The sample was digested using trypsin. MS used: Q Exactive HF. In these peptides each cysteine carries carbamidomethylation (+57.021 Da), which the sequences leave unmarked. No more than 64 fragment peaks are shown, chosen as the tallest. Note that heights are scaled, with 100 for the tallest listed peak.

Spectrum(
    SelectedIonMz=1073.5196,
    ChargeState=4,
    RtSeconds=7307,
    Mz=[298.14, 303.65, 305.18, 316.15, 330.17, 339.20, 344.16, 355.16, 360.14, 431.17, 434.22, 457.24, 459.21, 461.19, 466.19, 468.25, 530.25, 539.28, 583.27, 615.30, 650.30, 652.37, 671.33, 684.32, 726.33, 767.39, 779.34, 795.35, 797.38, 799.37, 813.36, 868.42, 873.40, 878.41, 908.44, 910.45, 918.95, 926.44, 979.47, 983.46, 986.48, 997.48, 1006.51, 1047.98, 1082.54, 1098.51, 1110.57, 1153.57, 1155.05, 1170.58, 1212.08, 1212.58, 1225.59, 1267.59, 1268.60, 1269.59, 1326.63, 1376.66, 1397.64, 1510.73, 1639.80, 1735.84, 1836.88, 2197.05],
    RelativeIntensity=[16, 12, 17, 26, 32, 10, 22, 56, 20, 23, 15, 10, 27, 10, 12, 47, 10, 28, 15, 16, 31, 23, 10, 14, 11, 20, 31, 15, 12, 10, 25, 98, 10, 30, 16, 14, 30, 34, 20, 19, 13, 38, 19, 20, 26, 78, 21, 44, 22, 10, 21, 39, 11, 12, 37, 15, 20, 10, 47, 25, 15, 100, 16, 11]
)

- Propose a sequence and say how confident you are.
  SIEEPQELAIDSLDVTQNITEETPQIEDFKVESEEASK
Confidence in the match: very strong, 99%

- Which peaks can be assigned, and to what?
    305.18 y3
  434.22 y4
  650.30 y6
  779.34 y7
  878.41 y8
  1006.51 y9
  1153.57 y10
  1268.60 y11
  1397.64 y12
  1510.73 y13
  1735.84 y15
  868.42 y15^2
  1836.88 y16
  918.95 y16^2
  983.46 y17^2
  1047.98 y18^2
  1098.51 y19^2
  1155.05 y20^2
  1212.08 y21^2
  1326.63 y23^2
  330.17 b3
  459.21 b4
  684.32 b6
  813.36 b7
  926.44 b8
  997.48 b9
  1110.57 b10
  1225.59 b11
  1639.80 b15
  1267.59 y22-NH3^2
  795.35 b7-H2O
  908.44 b8-H2O
  979.47 b9-H2O
  298.14 internal-IDS-H2O
  316.15 internal-IDS
  339.20 internal-PQI
  344.16 internal-TQN
  355.16 internal-EPQ
  360.14 internal-TEE
  457.24 internal-TQNI
  461.19 internal-TEET
  468.25 internal-PQEL
  539.28 internal-PQELA
  583.27 internal-PQIED
  1212.58 y21^2 M+1

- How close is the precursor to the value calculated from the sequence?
  Error in ppm: +1.3 (calculated m/z 1073.5182).

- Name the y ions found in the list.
  y3, y4, y6, y7, y8, y9, y10, y11, y12, y13, y15, y16, y17, y18, y19, y20, y21 and y23.

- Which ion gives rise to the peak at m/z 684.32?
  The peak at m/z 684.32 comes from b6, that is, the first 6 residues (SIEEPQ), charge 1+.

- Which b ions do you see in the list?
  b3, b4, b6, b7, b8, b9, b10, b11 and b15.